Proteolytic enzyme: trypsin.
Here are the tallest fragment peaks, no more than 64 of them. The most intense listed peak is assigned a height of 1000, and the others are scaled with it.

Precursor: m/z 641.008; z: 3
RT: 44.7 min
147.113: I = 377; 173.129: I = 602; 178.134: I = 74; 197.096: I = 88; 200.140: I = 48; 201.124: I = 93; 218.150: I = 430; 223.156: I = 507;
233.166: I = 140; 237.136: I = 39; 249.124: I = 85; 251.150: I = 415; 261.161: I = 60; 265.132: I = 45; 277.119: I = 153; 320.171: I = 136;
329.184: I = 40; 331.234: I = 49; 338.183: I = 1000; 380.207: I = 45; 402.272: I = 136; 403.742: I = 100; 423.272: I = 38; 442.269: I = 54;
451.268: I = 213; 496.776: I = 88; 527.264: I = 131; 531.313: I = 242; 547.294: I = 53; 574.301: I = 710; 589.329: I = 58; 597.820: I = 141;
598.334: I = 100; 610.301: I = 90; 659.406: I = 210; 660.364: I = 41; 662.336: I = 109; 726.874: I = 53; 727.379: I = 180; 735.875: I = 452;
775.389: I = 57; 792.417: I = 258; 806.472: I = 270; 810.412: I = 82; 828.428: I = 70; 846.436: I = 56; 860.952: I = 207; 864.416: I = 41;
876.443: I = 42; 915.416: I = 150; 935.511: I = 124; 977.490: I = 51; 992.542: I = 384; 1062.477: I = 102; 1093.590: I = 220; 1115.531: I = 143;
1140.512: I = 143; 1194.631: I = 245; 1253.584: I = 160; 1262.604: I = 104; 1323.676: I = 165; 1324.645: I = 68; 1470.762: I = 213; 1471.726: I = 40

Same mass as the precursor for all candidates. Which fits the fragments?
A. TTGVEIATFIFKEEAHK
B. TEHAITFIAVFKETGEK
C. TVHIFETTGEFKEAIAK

Select C (TVHIFETTGEFKEAIAK). Counting the matched b and y ions gives 1 for A, 1 for B and 29 for C.

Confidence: 99%
Assigned peaks:
* 147.113 = y1
* 173.129 = a2
* 200.140 = y2-H2O
* 201.124 = b2
* 218.150 = y2
* 223.156 = internal HI-CO
* 233.166 = internal IF-CO
* 237.136 = internal VH
* 249.124 = internal FE-CO
* 251.150 = internal HI
* 261.161 = internal IF
* 277.119 = internal FE
* 320.171 = b3-H2O
* 329.184 = internal KEA
* 331.234 = y3
* 338.183 = b3
* 402.272 = y4
* 403.742 = y7++
* 423.272 = a4
* 442.269 = internal KEAI
* 451.268 = b4
* 496.776 = y9++
* 527.264 = internal HIFE
* 531.313 = y5
* 547.294 = y10++
* 574.301 = y15+++
* 597.820 = y11++
* 598.334 = b5
* 659.406 = y6
* 662.336 = y12++
* 726.874 = y13-H2O++
* 727.379 = b6
* 735.875 = y13++
* 792.417 = y14++
* 806.472 = y7
* 810.412 = b7-H2O
* 828.428 = b7
* 860.952 = y15++
* 935.511 = y8
* 992.542 = y9
* 1093.590 = y10
* 1115.531 = b10
* 1194.631 = y11
* 1262.604 = b11
* 1323.676 = y12
* 1470.762 = y13